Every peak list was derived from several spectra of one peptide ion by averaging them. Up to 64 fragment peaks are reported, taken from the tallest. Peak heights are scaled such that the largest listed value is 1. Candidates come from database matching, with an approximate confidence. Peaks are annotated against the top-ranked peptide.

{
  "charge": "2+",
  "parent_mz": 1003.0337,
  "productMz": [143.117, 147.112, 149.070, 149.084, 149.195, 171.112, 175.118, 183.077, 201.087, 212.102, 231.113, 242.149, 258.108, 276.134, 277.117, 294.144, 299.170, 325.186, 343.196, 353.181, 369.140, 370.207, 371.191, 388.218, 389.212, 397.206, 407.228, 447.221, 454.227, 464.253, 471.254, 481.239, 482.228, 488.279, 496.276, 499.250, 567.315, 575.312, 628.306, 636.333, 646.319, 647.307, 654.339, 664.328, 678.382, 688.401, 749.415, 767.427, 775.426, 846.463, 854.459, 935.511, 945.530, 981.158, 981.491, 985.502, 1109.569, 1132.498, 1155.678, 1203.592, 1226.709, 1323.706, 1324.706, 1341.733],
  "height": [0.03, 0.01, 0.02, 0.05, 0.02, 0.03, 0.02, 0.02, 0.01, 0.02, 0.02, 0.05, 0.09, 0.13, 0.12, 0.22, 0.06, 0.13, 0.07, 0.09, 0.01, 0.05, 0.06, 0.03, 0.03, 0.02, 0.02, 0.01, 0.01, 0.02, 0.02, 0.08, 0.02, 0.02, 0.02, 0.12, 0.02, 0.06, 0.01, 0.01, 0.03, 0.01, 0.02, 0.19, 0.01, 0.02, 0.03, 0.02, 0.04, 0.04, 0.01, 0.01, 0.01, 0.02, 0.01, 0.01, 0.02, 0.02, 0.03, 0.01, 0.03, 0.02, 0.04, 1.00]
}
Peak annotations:
* 147.11 = y1 +K
* 389.21 = y3 +NQ
* 488.28 = y4 +V
* 575.31 = y5 +S
* 688.40 = y6 +L
* 775.43 = y7 +S
* 846.46 = y8 +A
* 945.53 = y9 +V
* 1155.68 = y11 +PL
* 1226.71 = y12 +A
* 1341.73 = y13 +D
* 664.33 = b6
* 471.25 = y4-NH3
* 1323.71 = y13-H2O
* 1324.71 = y13-NH3
* 646.32 = b6-H2O
* 647.31 = b6-NH3
* 636.33 = a6
* 143.12 = internal VA-CO
* 171.11 = internal VA
* 397.21 = internal DAPL
Shortlist:
* TSPYSKDAPLVASLSVNQK (high)
Chemical formula: C88H145N23O30; Calculated mass: 2004.0528 Da; Explained intensity: 49%; Bond coverage: 11 of 18; Protein match: Sulfite reductase [NADPH] flavoprotein alpha-component (cysJ, P38038); Residues the ladder does not order: T1-K6, P9-L10, N17-Q18

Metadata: Sample from Escherichia coli. Tandem mass spectra were obtained by HCD.